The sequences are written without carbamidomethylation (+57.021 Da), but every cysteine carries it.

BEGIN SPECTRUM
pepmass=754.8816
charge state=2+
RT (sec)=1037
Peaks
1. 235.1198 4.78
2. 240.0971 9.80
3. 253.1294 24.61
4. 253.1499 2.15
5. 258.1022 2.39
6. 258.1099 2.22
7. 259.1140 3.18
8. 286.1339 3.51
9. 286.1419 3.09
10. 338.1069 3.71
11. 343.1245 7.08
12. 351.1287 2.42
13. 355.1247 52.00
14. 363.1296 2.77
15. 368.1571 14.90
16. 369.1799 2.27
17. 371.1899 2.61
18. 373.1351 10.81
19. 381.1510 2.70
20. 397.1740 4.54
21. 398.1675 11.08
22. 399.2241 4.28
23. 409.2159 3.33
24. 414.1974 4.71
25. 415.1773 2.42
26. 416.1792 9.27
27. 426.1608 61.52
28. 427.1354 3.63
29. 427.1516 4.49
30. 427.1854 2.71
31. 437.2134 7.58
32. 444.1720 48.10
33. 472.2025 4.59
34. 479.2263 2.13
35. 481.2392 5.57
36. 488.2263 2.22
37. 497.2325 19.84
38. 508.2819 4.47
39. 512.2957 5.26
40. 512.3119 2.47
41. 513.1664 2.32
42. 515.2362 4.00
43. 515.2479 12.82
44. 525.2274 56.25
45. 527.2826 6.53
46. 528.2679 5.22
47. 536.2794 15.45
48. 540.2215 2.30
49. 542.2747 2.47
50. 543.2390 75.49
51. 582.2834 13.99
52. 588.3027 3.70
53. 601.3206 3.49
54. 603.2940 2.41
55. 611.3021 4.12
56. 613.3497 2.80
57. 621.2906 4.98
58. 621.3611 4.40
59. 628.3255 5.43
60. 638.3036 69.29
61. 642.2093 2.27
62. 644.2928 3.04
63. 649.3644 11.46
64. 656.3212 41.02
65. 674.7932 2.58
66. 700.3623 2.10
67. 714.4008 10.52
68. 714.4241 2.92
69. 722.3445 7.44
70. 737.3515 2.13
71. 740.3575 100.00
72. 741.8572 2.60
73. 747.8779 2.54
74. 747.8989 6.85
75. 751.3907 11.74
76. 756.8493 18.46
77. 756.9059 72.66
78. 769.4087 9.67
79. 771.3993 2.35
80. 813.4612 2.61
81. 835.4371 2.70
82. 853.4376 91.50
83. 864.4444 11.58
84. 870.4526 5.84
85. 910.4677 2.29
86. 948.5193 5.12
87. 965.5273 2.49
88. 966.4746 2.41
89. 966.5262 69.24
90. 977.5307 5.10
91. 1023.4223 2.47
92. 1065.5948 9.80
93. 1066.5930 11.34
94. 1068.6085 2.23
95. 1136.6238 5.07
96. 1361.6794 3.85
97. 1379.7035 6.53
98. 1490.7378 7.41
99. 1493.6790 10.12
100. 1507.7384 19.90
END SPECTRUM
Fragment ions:
m/z 253.1294: y2
m/z 368.1571: y3
m/z 481.2392: y4
m/z 582.2834: y5
m/z 740.3575: y7
m/z 853.4376: y8
m/z 966.5262: y9
m/z 1065.5948: y10
m/z 1136.6238: y11
m/z 1379.7035: y13
m/z 258.1099: b2
m/z 373.1351: b3
m/z 444.1720: b4
m/z 543.2390: b5
m/z 656.3212: b6
m/z 769.4087: b7
m/z 870.4526: b8
m/z 235.1198: y2-H2O
m/z 621.2906: y6-H2O
m/z 722.3445: y7-H2O
m/z 835.4371: y8-H2O
m/z 948.5193: y9-H2O
m/z 240.0971: b2-H2O
m/z 355.1247: b3-H2O
m/z 426.1608: b4-H2O
m/z 427.1516: b4-NH3
m/z 525.2274: b5-H2O
m/z 638.3036: b6-H2O
m/z 751.3907: b7-H2O
m/z 416.1792: a4
m/z 515.2479: a5
m/z 628.3255: a6
m/z 286.1419: internal DAV
m/z 399.2241: internal DAVI
m/z 414.1974: internal QDAV
m/z 1066.5930: y10 isotope
Proposed peptide: EQDAVIITGTIDPH
Estimated probability: 0.99
Formula: C65H105N17O24
Error: -2.1 ppm
Share of listed intensity explained: 69%
Backbone bonds with an ion: 12 of 13
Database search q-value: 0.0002
Source protein: Uncharacterized protein (Amuc_1569, B2ULK3)
Protein positions: 144-157
Species: Akkermansia muciniphila
Measured neutral mass: 1507.749 Da
Peptide ends: one end was not made by the enzyme

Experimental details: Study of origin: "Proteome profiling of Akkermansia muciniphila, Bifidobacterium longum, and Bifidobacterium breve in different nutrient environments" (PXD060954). Organism(s): Akkermansia muciniphila ATCC BAA-835. Conditions of this sample: strain: ATCC BAA-835; treatment: monoculture; medium: BHI base medium; material: cell pellet; time: 24 h. The protein sample was treated with trypsin for digestion. Instrument of acquisition: timsTOF Pro.